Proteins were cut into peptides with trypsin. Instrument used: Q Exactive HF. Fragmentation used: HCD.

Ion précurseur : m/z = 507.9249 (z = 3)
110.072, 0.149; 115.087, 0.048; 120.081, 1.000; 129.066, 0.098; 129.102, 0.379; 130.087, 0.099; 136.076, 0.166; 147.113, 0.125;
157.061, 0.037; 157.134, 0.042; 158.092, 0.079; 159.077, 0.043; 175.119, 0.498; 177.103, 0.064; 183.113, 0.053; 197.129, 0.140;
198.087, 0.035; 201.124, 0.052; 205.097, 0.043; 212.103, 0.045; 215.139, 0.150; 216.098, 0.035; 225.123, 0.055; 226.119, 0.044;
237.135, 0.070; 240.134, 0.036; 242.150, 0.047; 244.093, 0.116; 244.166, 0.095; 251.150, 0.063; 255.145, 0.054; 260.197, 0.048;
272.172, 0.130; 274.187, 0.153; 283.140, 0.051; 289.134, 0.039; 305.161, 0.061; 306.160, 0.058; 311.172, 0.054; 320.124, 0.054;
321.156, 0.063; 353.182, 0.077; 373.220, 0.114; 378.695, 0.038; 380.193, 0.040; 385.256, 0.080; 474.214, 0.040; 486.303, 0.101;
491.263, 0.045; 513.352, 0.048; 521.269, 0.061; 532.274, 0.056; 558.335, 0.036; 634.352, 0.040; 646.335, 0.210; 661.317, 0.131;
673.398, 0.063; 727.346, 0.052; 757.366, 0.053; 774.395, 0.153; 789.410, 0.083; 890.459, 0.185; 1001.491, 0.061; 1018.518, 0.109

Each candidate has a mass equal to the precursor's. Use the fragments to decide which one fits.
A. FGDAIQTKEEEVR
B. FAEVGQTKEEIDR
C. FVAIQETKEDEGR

It is A, FGDAIQTKEEEVR.

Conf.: near certain
Peak assignments: F immonium at 120.081; y1 at 175.119; y7 at 890.459; y2 at 274.187; y5 at 661.317; int. GDA at 244.093; y8 at 1018.518; y6 at 789.410; y1-NH3 at 158.092; a2 at 177.103; y8-NH3 at 1001.491; y4 at 532.274; b3 at 320.124; b2 at 205.097